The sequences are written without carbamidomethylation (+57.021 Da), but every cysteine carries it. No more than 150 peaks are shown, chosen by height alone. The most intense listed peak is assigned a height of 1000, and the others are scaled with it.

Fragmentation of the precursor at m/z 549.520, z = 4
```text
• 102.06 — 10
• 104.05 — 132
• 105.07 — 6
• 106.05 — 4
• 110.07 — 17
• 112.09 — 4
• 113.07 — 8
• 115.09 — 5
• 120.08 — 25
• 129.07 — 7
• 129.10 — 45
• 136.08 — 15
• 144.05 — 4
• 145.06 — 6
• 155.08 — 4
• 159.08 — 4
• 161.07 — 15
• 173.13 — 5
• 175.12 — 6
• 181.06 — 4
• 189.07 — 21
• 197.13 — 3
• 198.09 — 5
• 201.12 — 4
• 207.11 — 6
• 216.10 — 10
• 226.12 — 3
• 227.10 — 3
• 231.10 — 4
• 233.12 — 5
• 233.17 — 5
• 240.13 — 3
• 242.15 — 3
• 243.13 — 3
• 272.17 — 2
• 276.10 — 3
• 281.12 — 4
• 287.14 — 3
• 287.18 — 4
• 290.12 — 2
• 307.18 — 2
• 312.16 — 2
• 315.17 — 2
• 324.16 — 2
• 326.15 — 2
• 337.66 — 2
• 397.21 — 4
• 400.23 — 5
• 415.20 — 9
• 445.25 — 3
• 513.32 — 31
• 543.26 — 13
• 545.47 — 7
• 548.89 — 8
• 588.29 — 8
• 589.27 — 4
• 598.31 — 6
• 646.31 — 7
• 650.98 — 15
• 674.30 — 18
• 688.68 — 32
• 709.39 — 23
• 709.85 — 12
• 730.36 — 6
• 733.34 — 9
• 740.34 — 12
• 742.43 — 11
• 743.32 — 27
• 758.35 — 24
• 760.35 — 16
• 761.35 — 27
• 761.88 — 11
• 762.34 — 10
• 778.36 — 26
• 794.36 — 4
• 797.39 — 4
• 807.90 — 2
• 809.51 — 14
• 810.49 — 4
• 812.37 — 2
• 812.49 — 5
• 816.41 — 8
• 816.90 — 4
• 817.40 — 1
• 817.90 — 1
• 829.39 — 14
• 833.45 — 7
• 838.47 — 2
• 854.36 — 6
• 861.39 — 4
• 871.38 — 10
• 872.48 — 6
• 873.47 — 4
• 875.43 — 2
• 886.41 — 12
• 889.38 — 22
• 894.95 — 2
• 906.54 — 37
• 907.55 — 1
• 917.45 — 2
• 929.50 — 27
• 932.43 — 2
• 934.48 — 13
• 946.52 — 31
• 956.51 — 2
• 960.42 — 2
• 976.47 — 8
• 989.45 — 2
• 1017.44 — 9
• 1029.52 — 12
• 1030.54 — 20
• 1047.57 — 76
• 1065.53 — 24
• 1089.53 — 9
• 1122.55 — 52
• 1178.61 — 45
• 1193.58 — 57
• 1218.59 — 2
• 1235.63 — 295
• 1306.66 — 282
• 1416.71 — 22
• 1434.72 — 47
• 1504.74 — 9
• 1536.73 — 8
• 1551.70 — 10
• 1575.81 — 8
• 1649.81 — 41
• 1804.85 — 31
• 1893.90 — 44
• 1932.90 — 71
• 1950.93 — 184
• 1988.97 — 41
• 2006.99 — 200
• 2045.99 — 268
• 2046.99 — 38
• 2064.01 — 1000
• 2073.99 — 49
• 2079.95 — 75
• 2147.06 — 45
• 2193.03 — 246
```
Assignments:
m/z 513.32: y(4)
m/z 445.25: y(7)(2+) +YGR
m/z 946.52: y(8) +G
m/z 1047.57: y(9) +T
m/z 1178.61: y(10) +M
m/z 1235.63: y(11) +G
m/z 1306.66: y(12) +A
m/z 1434.72: y(13) +Q
m/z 1649.81: y(16) +GAS
m/z 2006.99: y(19) +SNR
m/z 2064.01: y(20) +G
m/z 688.68: y(20)(3+)
m/z 189.07: b(2) +MG
m/z 276.10: b(3) +S
m/z 674.30: b(7)
m/z 337.66: b(7)(2+)
m/z 960.42: b(10) +SQA
m/z 1017.44: b(11) +G
m/z 242.15: y(2)-H2O
m/z 243.13: y(2)-NH3
m/z 929.50: y(8)-NH3
m/z 1030.54: y(9)-NH3
m/z 1416.71: y(13)-H2O
m/z 1504.74: y(14)-NH3
m/z 816.41: y(16)-H2O(2+)
m/z 894.95: y(17)-NH3(2+)
m/z 1988.97: y(19)-H2O
m/z 2045.99: y(20)-H2O
m/z 871.38: b(9)-H2O
m/z 161.07: a(2)
m/z 646.31: a(7)
m/z 932.43: a(10)
m/z 989.45: a(11)
m/z 129.07: internal GA
m/z 145.06: internal GS
m/z 159.08: internal AS
m/z 198.09: internal SQ-H2O
m/z 216.10: internal SQ
m/z 287.14: internal ASQ
m/z 290.12: internal GMT
m/z 415.20: internal GSNR
m/z 104.05: Imm-M
m/z 112.09: Imm-R-NH3
m/z 136.08: Imm-Y
m/z 2046.99: y(20)-H2O isotope
What it could be:
- MGSNRGASQAGMTGYGRPRQI: 99%
Formula: C88H147N33O29S2
Bonds covered: 13 of 20
Protein: Transgelin (Tagln, P37804)
Organism: Mus musculus
Order taken from the database: N4-R5, G6-A7, Y15-R17, P18-I21

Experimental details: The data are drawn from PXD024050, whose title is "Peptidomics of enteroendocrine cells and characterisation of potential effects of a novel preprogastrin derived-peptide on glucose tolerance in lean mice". Sample species: Mus musculus. No protease step here; the peptides were measured undigested. What were the spectra measured on? Q Exactive.